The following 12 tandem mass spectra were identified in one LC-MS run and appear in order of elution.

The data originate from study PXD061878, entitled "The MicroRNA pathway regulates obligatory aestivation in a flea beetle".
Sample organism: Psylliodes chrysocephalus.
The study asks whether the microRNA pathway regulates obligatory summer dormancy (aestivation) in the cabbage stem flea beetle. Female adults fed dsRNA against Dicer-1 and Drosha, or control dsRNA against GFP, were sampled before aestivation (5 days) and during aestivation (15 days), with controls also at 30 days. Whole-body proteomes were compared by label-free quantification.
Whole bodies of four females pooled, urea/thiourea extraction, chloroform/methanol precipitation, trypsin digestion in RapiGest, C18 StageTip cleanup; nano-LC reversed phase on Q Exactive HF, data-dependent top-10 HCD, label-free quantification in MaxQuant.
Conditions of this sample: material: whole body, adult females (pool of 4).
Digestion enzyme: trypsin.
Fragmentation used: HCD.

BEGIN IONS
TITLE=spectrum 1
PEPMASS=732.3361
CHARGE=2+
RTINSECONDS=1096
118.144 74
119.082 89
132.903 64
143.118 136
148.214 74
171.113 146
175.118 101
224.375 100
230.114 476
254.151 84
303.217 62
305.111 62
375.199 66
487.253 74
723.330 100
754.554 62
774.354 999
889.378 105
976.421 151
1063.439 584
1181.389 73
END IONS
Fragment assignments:
  175.12 y1 +R
  375.20 y3 +AE
  774.35 y7
  889.38 y8 +D
  976.42 y9 +S
  1063.44 y10 +S
  171.11 b2 +GI
  487.25 b5 +TQS
  254.15 b3-H2O
  143.12 a2
  723.33 parent-NH3^2
  230.11 int TQ
What it could be:
1) GITQSSDPAC[Carbamidomethyl]AAER with an M+1 precursor	99%
Formula: C57H95N19O24S; Theoretical neutral mass: 1461.6518 Da; Cleavages seen: 7 of 13; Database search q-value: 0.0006; Protein: Uridine 5'-monophosphate synthase (PSYICH_LOCUS11791, A0A9P0GGE8); Order not fixed by the main ion series: G1-I2, T3-Q4, P8-A11, A12-E13

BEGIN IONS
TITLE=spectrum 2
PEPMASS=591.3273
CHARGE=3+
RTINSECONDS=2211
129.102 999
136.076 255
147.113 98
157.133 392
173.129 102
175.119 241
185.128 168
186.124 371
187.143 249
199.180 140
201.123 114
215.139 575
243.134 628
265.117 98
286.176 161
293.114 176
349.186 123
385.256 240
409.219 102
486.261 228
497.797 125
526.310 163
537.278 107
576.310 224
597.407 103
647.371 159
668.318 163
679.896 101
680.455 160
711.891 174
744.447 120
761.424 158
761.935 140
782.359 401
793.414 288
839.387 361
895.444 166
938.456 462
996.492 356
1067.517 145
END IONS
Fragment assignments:
  175.12 y1 +R
  385.26 y3 +PI
  597.41 y5 +VL
  744.45 y6 +M[Oxidation]
  497.80 y8^2 +HI
  526.31 y9^2 +G
  647.37 y11^2 +IE
  711.89 y12^2 +E
  186.12 b2 +GK
  349.19 b3 +Y
  679.90 y12-CH4SO^2
  136.08 immonium Y
What it could be:
1) GKYEIEGHIM[Oxidation]VLPIR with an M+1 precursor	99%
Formula: C80H131N21O22S; Theoretical neutral mass: 1769.9498 Da; Cleavages seen: 9 of 14; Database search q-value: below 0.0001; Protein: Protein takeout-like (PSYICH_LOCUS11218, A0A9P0CZE0); Order not fixed by the main ion series: G1-K2, I5-E6, H8-I9, V11-L12, P13-I14

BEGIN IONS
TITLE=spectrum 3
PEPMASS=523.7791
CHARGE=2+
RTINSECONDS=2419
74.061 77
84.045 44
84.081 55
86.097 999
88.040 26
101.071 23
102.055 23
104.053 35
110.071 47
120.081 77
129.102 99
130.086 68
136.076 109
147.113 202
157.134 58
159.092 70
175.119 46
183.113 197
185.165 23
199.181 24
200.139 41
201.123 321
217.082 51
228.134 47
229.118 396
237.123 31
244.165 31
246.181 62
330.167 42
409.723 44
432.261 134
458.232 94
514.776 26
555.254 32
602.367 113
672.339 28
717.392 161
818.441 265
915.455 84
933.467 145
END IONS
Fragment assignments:
  147.11 y1 +K
  246.18 y2 +V
  432.26 y3 +W
  602.37 y5 +GI
  717.39 y6 +N[Deamidated]
  818.44 y7 +T
  409.72 y7^2
  933.47 y8 +D
  229.12 b2 +LD
  330.17 b3 +T
  129.10 y1-H2O
  130.09 y1-NH3
  915.46 y8-H2O
  458.23 y8-H2O^2
  201.12 a2
  514.78 parent-H2O^2
  217.08 int DT
  74.06 immonium T
  84.08 immonium K-NH3
  86.10 immonium L/I
  88.04 immonium D
  159.09 immonium W
What it could be:
1) LDTN[Deamidated]GIWVK	99%
Formula: C48H75N11O15; Theoretical neutral mass: 1045.5444 Da; Cleavages seen: 7 of 8; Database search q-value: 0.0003; Protein: non-specific serine/threonine protein kinase (PSYICH_LOCUS4557, A0A9P0CR31); Order not fixed by the main ion series: G5-I6

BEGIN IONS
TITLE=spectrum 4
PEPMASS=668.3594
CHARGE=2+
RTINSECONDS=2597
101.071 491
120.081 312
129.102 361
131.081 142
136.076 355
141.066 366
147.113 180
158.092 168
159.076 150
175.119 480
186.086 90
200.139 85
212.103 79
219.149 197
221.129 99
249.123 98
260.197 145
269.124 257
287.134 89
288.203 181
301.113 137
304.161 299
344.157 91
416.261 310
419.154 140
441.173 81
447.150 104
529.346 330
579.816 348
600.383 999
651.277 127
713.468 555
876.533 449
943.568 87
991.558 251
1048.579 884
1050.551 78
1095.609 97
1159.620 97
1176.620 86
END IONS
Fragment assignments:
  175.12 y1 +R
  288.20 y2 +L
  416.26 y3 +Q
  529.35 y4 +L
  600.38 y5 +A
  713.47 y6 +I
  876.53 y7 +Y
  991.56 y8 +D
  1048.58 y9 +G
  159.08 b2 +GT
  287.13 b3 +Q
  344.16 b4 +G
  158.09 y1-NH3
  1159.62 y10-NH3
  579.82 y10-H2O^2
  141.07 b2-H2O
  269.12 b3-H2O
  441.17 b5-H2O
  131.08 a2
  186.09 int QG
  301.11 int QGD
  101.07 immonium Q
  136.08 immonium Y
What it could be:
1) GTQGDYIALQLR with an M+1 precursor	99%
Formula: C58H95N17O19; Theoretical neutral mass: 1333.6990 Da; Cleavages seen: 10 of 11; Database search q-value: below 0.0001; Protein: Neurexin-4 (PSYICH_LOCUS3388, A0A9P0CL03); Order not fixed by the main ion series: G1-T2

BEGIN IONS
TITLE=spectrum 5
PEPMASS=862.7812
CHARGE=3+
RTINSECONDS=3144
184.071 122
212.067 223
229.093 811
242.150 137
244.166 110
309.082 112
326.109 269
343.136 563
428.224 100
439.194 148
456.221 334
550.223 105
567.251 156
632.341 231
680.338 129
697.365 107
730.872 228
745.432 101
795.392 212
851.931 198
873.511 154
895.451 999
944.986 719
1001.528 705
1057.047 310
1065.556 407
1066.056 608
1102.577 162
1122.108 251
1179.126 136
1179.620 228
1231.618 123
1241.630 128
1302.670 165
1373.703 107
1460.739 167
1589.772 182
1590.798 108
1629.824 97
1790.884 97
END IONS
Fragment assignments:
  632.34 y5
  873.51 y7 +KI
  1102.58 y9 +ND
  1231.62 y10 +E
  1302.67 y11 +A
  1373.70 y12 +A
  1460.74 y13 +S
  730.87 y13^2
  1589.77 y14 +E
  795.39 y14^2
  851.93 y15^2 +I
  895.45 y16^2 +S
  944.99 y17^2 +V
  1001.53 y18^2 +L
  1065.56 y19^2 +Q
  1122.11 y20^2 +L
  1179.13 y21^2 +N
  229.09 b2 +NN
  343.14 b3 +N
  456.22 b4 +L
  697.37 b6 +QL
  1057.05 y19-NH3^2
  212.07 b2-NH3
  326.11 b3-NH3
  439.19 b4-NH3
  567.25 b5-NH3
  680.34 b6-NH3
  428.22 a4
  242.15 int LQ
  1066.06 y19^2+i
  1179.62 y21^2+i
What it could be:
1) NNNLQLVSIESAAENDKISEQLR with an M+1 precursor	99%
Formula: C107H181N33O41; Theoretical neutral mass: 2584.3093 Da; Cleavages seen: 15 of 22; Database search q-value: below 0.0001; Protein: C-type lectin domain-containing protein (PSYICH_LOCUS6389, A0A9P0CQZ1); Order not fixed by the main ion series: N15-D16, K17-I18, S19-R23

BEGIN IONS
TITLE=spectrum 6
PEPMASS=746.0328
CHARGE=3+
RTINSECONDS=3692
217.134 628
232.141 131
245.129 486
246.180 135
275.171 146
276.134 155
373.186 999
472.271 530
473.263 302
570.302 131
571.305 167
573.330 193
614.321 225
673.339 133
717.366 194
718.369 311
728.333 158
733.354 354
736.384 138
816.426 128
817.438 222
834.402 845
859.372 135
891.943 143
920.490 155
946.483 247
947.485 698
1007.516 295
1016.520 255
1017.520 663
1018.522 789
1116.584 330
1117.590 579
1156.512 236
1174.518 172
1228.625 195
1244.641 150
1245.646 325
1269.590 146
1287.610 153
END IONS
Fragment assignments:
  246.18 y2 +VK
  472.27 y4 +PE
  573.33 y5 +T
  733.35 y6 +C[Carbamidomethyl]
  834.40 y7 +T
  947.49 y8 +I
  1017.52 y18^2
  728.33 b7
  859.37 b8 +M
  1174.52 b11 +LDS
  1287.61 b12 +L
  891.94 y16-NH3^2
  1156.51 b11-H2O
  1269.59 b12-H2O
What it could be:
1) EASFHGVMLDSLITC[Carbamidomethyl]TPEVK with an M+2 precursor	99%
Formula: C97H156N24O32S2; Theoretical neutral mass: 2233.0759 Da; Cleavages seen: 10 of 19; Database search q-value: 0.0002; Protein: Uncharacterized protein (PSYICH_LOCUS366, A0A9P0G6K5); Order not fixed by the main ion series: E1-A2, S3-V7, L9-S11, P17-E18, V19-K20

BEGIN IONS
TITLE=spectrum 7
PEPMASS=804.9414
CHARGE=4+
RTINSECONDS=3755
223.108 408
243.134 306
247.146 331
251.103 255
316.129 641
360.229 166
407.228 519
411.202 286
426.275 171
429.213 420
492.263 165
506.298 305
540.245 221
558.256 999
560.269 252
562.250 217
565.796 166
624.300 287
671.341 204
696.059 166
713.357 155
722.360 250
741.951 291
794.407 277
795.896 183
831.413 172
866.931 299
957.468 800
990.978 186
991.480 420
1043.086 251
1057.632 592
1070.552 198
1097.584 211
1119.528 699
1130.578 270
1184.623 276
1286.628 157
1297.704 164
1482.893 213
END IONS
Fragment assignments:
  407.23 y3 +PYK
  506.30 y4 +V
  1057.63 y9
  1482.89 y13
  741.95 y13^2
  1043.09 y19^2
  492.26 b9^2
  1130.58 b10 +F
  565.80 b10^2
  722.36 b13^2 +PSE
  795.90 b14^2 +F
  831.41 b15^2 +A
  866.93 b16^2 +A
  1184.62 b22^2
  1297.70 b24^2 +IL
  713.36 b13-H2O^2
  1070.55 b20-H2O^2
What it could be:
1) KGESKPQIDFPSEFAAPISKPIILDVPYK with an M+2 precursor	90%
Formula: C151H236N34O43; Theoretical neutral mass: 3213.7326 Da; Cleavages seen: 11 of 28; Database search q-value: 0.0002; Protein: non-specific serine/threonine protein kinase (PSYICH_LOCUS4557, A0A9P0CR31); Order not fixed by the main ion series: K1-D9, P11-E13, P17-K20, P21-I22, P27-K29

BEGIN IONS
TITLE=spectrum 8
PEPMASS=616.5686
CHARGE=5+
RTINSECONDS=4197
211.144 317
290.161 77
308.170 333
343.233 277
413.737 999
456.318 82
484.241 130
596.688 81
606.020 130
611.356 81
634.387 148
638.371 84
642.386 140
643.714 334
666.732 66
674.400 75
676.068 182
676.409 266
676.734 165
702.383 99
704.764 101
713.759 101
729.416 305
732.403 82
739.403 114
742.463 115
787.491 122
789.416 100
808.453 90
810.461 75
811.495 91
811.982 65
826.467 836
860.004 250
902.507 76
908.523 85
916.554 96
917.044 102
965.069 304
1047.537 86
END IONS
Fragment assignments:
  343.23 y3 +PVK
  456.32 y4 +L
  642.39 y6 +GE
  729.42 y7 +S
  826.47 y8 +P
  413.74 y8^2
  308.17 b3 +GIH
  789.42 b8
  902.51 b9 +I
  810.46 b15^2
  860.00 b16^2 +V
  908.52 b17^2 +P
  606.02 b17^3
  965.07 b18^2 +L
  643.71 b18^3
  676.07 b19^3 +P
  713.76 b20^3 +L
  808.45 y8-H2O
  290.16 b3-H2O
  211.14 int PL
  484.24 int PSGEL
What it could be:
1) GIHPN[Deamidated]GVLIIEHKPLVPLPLIPSGELPVK with an M+1 precursor	90%
Formula: C146H241N35O37; Theoretical neutral mass: 3076.8053 Da; Cleavages seen: 14 of 28; Protein: Uncharacterized protein (PSYICH_LOCUS15502, A0A9P0DDX2); Order not fixed by the main ion series: G1-H3, P4-L8, I10-L15, G24-E25, P27-K29

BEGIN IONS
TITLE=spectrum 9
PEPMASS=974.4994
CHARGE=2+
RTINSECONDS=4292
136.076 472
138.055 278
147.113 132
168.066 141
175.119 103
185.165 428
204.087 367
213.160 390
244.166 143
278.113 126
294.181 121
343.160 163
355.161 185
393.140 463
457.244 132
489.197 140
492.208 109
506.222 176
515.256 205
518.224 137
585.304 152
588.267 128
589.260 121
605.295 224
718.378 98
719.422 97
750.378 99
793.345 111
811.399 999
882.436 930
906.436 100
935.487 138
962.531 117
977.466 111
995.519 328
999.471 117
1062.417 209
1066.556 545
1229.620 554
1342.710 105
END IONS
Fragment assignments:
  147.11 y1 +K
  294.18 y2 +F
  457.24 y3 +Y
  585.30 y4 +Q
  811.40 y6 +PE
  882.44 y7 +A
  995.52 y8 +I
  1066.56 y9 +A
  1229.62 y10 +Y
  1342.71 y11 +L
  213.16 b2 +IV
  605.30 b5 +YND
  718.38 b6 +L
  588.27 b5-NH3
  185.17 a2
  278.11 int YN
  343.16 int NDL
  355.16 int PEQ
  393.14 int YND
  492.21 int VYND
  506.22 int YNDL
  518.22 int PEQY
  136.08 immonium Y
What it could be:
1) IVYNDLYAIAPEQYFK with an M+1 precursor	99%
Formula: C94H135N19O26; Theoretical neutral mass: 1945.9826 Da; Cleavages seen: 11 of 15; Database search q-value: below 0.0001; Protein: Calcium-binding mitochondrial carrier protein Aralar1 (PSYICH_LOCUS9443, A0A9P0GAA9); Order not fixed by the main ion series: I1-V2, Y3-D5, P11-E12

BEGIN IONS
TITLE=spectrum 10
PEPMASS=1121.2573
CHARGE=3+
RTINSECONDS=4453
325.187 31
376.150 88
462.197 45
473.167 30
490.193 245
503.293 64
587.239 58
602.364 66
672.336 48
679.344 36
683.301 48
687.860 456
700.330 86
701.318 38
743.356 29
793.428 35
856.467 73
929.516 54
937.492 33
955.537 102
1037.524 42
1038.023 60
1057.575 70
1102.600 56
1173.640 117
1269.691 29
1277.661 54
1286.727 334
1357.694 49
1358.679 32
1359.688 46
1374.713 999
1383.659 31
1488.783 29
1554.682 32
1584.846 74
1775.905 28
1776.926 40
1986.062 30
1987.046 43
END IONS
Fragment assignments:
  503.29 y4
  602.36 y5 +V
  929.52 y8 +NNV
  1057.58 y9 +Q
  1277.66 y11 +GY
  1374.71 y12 +P
  687.86 y12^2
  1584.85 y14 +PI
  1037.52 y18^2
  856.47 b7
  955.54 b8 +V
  1102.60 b9 +F
  1173.64 b10 +A
  1286.73 b11 +L
  1775.91 b15
  1986.06 b17 +PI
  1357.69 y12-NH3
  679.34 y12-NH3^2
  1269.69 b11-NH3
  325.19 int NPI
  376.15 int PYD
  490.19 int PYDN
  700.33 int PYDNPI
  1038.02 y18^2+i
What it could be:
1) KWVNTQVVFALPYDNPIPGYQNNVVNTLR with an M+2 precursor	90%
Formula: C155H235N41O43; Theoretical neutral mass: 3358.7462 Da; Cleavages seen: 12 of 28; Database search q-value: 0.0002; Protein: Alpha-1,4 glucan phosphorylase (PSYICH_LOCUS817, A0A9P0CIF6); Order not fixed by the main ion series: K1-V7, P12-N15, P16-I17, G19-Y20, N22-V24, N26-R29

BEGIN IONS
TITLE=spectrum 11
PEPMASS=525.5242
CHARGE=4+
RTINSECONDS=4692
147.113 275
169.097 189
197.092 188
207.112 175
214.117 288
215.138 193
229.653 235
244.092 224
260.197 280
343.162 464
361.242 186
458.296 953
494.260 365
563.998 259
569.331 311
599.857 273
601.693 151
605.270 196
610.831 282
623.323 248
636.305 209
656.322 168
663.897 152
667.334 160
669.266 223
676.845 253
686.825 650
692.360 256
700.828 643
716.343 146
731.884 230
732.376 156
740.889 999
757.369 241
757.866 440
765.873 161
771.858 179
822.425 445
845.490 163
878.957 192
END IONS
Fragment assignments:
  147.11 y1 +K
  260.20 y2 +L
  361.24 y3 +T
  458.30 y4 +P
  229.65 y4^2
  610.83 y10^2
  692.36 y11^2 +Y
  740.89 y12^2 +P
  822.43 y13^2 +Y
  878.96 y14^2 +I
  214.12 b2 +VN
  343.16 b3 +E
  569.33 y5-NH3
  731.88 y12-H2O^2
  732.38 y12-NH3^2
  197.09 b2-NH3
  215.14 int TL
  244.09 int NE
What it could be:
1) VNEIYPYLLQELQPTLK plus a calcium ion in place of two protons (+37.947 Da), site not determined	90%
Protein: Cytochrome c oxidase subunit 5A, mitochondrial (PSYICH_LOCUS12015, A0A9P0GJI6)

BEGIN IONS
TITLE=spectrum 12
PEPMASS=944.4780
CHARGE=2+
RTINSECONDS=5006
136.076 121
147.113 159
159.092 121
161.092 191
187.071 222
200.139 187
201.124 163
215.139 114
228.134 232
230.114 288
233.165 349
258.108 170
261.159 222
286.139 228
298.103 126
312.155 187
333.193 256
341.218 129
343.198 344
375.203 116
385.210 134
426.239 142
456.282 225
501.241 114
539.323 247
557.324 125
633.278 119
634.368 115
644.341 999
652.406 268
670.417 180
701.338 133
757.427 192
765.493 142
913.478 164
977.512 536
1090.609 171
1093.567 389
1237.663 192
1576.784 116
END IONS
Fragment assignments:
  147.11 y1 +K
  333.19 y2 +W
  644.34 y5 +PDV
  757.43 y6 +I
  977.51 y8 +GY
  1237.66 y10 +FI
  261.16 b2 +FL
  375.20 b3 +N
  501.24 b5-H2O
  633.28 b6-NH3
  233.17 a2
  200.14 int LN-CO
  228.13 int LN
  312.16 int PDV
  136.08 immonium Y
  159.09 immonium W
What it could be:
1) FLNSGMFIGYIPDVWK with an M+1 precursor	99%
Formula: C92H131N19O22S; Theoretical neutral mass: 1885.9437 Da; Cleavages seen: 8 of 15; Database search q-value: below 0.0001; Protein: Fe2OG dioxygenase domain-containing protein (PSYICH_LOCUS13882, A0A9P0GJZ7); Order not fixed by the main ion series: F1-L2, S4-M6, F7-I8, G9-Y10, P12-V14